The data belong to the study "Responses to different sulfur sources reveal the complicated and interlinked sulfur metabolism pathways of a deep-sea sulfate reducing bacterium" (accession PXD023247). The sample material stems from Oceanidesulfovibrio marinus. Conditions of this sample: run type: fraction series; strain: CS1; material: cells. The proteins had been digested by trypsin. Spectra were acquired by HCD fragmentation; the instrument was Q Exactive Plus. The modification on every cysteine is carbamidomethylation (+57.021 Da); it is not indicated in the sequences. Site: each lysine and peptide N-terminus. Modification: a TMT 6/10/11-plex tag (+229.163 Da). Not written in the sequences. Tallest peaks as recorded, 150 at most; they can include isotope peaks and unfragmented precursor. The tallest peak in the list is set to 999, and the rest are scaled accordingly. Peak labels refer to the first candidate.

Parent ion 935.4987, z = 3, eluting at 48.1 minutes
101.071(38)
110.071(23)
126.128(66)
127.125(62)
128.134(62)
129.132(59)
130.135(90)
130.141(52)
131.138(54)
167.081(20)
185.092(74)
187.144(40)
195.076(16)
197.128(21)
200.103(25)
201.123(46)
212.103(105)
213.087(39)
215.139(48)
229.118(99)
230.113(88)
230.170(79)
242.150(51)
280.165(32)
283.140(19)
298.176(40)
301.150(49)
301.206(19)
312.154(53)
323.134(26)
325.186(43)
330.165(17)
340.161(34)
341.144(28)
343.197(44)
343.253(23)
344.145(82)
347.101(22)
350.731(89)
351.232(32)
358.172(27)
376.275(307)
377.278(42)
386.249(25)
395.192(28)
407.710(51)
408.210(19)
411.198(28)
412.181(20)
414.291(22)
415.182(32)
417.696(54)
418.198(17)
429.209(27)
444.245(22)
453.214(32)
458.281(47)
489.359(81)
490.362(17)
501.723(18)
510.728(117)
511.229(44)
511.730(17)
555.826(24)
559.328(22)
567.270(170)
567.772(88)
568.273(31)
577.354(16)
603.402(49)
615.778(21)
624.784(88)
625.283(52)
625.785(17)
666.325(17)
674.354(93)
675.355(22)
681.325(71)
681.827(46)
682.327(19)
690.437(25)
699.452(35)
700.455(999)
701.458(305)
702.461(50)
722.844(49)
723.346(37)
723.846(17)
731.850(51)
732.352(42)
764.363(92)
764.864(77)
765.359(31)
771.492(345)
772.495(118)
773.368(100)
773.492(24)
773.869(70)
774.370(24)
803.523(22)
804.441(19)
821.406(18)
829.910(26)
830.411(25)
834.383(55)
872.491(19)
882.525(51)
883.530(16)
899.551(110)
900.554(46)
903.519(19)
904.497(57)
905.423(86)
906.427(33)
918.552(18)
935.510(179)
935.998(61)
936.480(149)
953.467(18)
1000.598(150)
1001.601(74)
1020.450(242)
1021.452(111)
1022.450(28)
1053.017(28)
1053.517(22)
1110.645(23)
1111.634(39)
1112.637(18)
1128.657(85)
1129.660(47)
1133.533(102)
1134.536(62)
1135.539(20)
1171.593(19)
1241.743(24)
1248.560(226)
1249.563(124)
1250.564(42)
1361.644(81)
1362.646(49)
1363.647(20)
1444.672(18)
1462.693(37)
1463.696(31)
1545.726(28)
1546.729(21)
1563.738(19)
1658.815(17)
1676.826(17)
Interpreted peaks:
376.275	y1 +K
489.359	y2 +I
603.402	y3 +N
700.455	y4 +P
350.731	y4^2+
771.492	y5 +A
386.249	y5^2+
899.551	y6 +Q
1000.598	y7 +T
1128.657	y8 +Q
1241.743	y9 +L
343.253	b1 +L
458.281	b2 +D
559.328	b3 +T
674.354	b4 +D
834.383	b5 +C
905.423	b6 +A
1020.450	b7 +D
1133.533	b8 +I
1248.560	b9 +D
1361.644	b10 +L
1462.693	b11 +T
1563.738	b12 +T
1676.826	b13 +L
882.525	y6-NH3
1110.645	y8-H2O
1111.634	y8-NH3
555.826	y8-H2O^2+
1444.672	b11-H2O
1545.726	b12-H2O
1658.815	b13-H2O
187.144	LT-CO internal
197.128	LT-H2O internal
200.103	QA internal
201.123	DI-CO internal
212.103	PN internal
215.139	LT internal
229.118	DI internal
230.113	QT internal
242.150	LQ internal
283.140	APN internal
301.150	TQA internal
312.154	DLT-H2O internal
325.186	PNI internal
330.165	DLT internal
340.161	QTQ-H2O internal
343.197	TLQ internal
344.145	DID internal
347.101	DCA internal
358.172	QTQ internal
411.198	QAPN internal
415.182	ADID internal
429.209	QTQA internal
444.245	TTLQ internal
101.071	imm. Q
230.170	intact tag
126.128	reporter
127.125	reporter
128.134	reporter
129.132	reporter
130.135	reporter
130.141	reporter
131.138	reporter
351.232	y4^2+ M+1
377.278	y1 M+1
490.362	y2 M+1
675.355	b4 M+1
701.458	y4 M+1
702.461	y4 M+2
772.495	y5 M+1
773.492	y5 M+2
883.530	y6-NH3 M+1
900.554	y6 M+1
906.427	b6 M+1
1001.601	y7 M+1
1021.452	b7 M+1
1022.450	b7 M+2
1112.637	y8-NH3 M+1
1129.660	y8 M+1
1134.536	b8 M+1
1135.539	b8 M+2
1249.563	b9 M+1
1250.564	b9 M+2
1362.646	b10 M+1
1363.647	b10 M+2
1463.696	b11 M+1
1546.729	b12-H2O M+1
What it could be:
1) LDTDCADIDLTTLQTQAPNIK, 0.99
Modified residues: only the fixed ones | Monoisotopic mass: 2803.4679 Da | Mass error: +2.3 ppm | Bonds covered: 20 of 20